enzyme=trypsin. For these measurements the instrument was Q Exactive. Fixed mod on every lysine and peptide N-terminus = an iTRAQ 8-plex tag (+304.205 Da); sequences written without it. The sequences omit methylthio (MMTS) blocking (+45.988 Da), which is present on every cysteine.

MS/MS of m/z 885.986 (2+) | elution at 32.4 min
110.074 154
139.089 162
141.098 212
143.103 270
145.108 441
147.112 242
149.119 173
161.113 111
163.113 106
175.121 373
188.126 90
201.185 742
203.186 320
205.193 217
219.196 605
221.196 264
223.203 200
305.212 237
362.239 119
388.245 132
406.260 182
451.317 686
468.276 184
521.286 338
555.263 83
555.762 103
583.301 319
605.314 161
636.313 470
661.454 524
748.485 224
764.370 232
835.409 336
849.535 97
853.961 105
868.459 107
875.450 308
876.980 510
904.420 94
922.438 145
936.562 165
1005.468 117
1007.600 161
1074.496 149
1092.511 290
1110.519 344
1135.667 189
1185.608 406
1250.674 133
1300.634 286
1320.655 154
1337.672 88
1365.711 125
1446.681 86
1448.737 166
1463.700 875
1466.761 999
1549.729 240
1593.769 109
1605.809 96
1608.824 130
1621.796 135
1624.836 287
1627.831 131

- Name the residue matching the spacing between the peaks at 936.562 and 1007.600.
  The two peaks differ by 71.038; this matches alanine (A), residue mass 71.037.

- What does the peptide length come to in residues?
  Residues: 11.

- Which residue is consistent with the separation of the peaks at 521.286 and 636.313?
  The step is 115.027; aspartate (D) has residue mass 115.027 and matches it.

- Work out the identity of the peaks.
  - whole tag, 305.212
- b1, 406.260
- y1, 451.317
- b2, 521.286
- b3, 636.313
- b4, 764.370
- b5, 835.409
- prec-H2O^2, 876.980
- y6, 936.562
- y7, 1007.600
- y8, 1135.667
- b10, 1320.655
- y10, 1365.711

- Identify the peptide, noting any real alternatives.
  TN[Deamidated]DQATTSPVK (confidence 0.95); or TN[Deamidated]DQATSTPVK (confidence 0.05)

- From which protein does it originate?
  Putative 11-S seed storage protein, plant (Lalb_Chr21g0313861, A0A6A4NGH6, Lupinus albus), residues 417 to 427.